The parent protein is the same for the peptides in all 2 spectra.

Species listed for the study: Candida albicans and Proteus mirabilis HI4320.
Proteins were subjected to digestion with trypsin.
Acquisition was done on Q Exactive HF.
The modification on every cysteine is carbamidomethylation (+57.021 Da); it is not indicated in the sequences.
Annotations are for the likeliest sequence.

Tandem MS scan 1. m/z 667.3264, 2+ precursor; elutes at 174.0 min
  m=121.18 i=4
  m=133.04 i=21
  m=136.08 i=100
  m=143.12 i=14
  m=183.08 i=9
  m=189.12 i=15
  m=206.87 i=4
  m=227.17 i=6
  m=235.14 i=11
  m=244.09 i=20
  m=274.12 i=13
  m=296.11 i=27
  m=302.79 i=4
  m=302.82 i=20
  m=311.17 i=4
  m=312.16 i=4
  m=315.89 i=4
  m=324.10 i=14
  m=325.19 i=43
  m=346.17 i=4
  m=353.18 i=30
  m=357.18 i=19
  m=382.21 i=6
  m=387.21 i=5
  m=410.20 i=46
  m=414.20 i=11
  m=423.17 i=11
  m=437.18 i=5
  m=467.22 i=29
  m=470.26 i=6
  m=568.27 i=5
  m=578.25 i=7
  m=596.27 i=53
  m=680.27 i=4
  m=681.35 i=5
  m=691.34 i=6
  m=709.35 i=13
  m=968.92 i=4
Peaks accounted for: 133.04 -> imm C(cam); 136.08 -> imm Y; 183.08 -> b(2); 189.12 -> y(2); 244.09 -> int GGE; 274.12 -> int IC; 296.11 -> int CY-28; 324.10 -> int CY; 325.19 -> a(4); 353.18 -> b(4); 357.18 -> int LGGE; 382.21 -> a(5); 387.21 -> int IIC; 410.20 -> b(5); 423.17 -> int CYV; 437.18 -> int ICY; 467.22 -> b(6); 568.27 -> a(7); 578.25 -> b(7)-18; 596.27 -> b(7); 691.34 -> b(8)-18; 709.35 -> b(8)
Proposed sequence: (pyro)-QAGLGGEIICYVA, 99%

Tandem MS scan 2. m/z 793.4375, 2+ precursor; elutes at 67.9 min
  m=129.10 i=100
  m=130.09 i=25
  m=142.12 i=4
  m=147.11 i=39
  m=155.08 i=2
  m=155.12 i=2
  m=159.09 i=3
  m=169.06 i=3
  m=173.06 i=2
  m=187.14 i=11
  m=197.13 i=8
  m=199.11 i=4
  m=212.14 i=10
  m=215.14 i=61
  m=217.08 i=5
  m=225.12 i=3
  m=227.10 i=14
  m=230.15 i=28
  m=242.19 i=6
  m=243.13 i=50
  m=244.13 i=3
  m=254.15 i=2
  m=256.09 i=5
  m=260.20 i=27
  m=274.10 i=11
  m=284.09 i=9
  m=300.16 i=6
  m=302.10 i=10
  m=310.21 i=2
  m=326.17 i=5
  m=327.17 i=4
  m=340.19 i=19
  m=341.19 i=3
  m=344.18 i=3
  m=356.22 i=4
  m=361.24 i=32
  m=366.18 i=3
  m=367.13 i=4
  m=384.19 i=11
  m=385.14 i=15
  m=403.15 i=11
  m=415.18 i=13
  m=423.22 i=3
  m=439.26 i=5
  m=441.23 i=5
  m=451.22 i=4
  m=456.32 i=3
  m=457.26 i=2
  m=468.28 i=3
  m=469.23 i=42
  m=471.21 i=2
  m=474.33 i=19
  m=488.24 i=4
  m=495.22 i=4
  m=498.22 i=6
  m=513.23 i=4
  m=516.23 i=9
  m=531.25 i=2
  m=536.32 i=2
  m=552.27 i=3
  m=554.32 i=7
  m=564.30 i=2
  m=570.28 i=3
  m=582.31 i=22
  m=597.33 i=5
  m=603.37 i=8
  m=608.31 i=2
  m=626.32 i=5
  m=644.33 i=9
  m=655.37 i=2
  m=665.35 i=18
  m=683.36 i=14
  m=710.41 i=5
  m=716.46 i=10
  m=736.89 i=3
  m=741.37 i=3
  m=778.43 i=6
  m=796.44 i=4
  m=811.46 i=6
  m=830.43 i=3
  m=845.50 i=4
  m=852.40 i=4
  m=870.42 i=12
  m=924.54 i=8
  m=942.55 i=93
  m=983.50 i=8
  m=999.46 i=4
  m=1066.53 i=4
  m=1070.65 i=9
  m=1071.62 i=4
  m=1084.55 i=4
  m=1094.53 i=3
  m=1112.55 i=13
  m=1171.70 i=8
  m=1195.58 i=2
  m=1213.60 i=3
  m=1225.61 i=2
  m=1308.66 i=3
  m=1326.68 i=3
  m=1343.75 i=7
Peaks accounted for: 129.10 -> y(1)-18; 130.09 -> y(1)-17; 147.11 -> y(1); 173.06 -> int GD; 199.11 -> int PE-28; 212.14 -> int TK-18; 215.14 -> a(2); 217.08 -> int DT; 225.12 -> b(2)-18; 227.10 -> int PE; 230.15 -> int TK; 242.19 -> y(2)-18; 243.13 -> b(2); 256.09 -> int GDT-18; 260.20 -> y(2); 274.10 -> int GDT; 284.09 -> int EGD-18; 300.16 -> b(3); 302.10 -> int EGD; 326.17 -> int EIT-18; 340.19 -> int PEL; 344.18 -> int EIT; 356.22 -> int LEI; 361.24 -> y(3); 403.15 -> int EGDT; 415.18 -> b(4); 456.32 -> y(4)-18; 457.26 -> int LEIT; 468.28 -> int KPEL; 469.23 -> int PELE; 474.33 -> y(4); 488.24 -> a(5); 498.22 -> b(5)-18; 516.23 -> b(5); 582.31 -> int PELEI; 603.37 -> y(5); 626.32 -> b(6)-18; 644.33 -> b(6); 683.36 -> int PELEIT; 716.46 -> y(6); 736.89 -> y(13)^2; 741.37 -> b(7); 845.50 -> y(7); 852.40 -> b(8)-18; 870.42 -> b(8); 924.54 -> y(8)-18; 942.55 -> y(8); 983.50 -> b(9); 1070.65 -> y(9); 1084.55 -> a(10); 1094.53 -> b(10)-18; 1112.55 -> b(10); 1171.70 -> y(10); 1308.66 -> b(12)-18; 1326.68 -> b(12); 1343.75 -> y(12)
Proposed sequence: IEGDTKPELEITLK, 99%

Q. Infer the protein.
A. Small ribosomal subunit protein uS8 (rpsH, B4F1J8, Proteus mirabilis).

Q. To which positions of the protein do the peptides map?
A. IEGDTKPELEITLK (51-64), QAGLGGEIICYVA (118-130).

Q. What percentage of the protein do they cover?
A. The protein has 130 residues and they cover 27 of them (21%).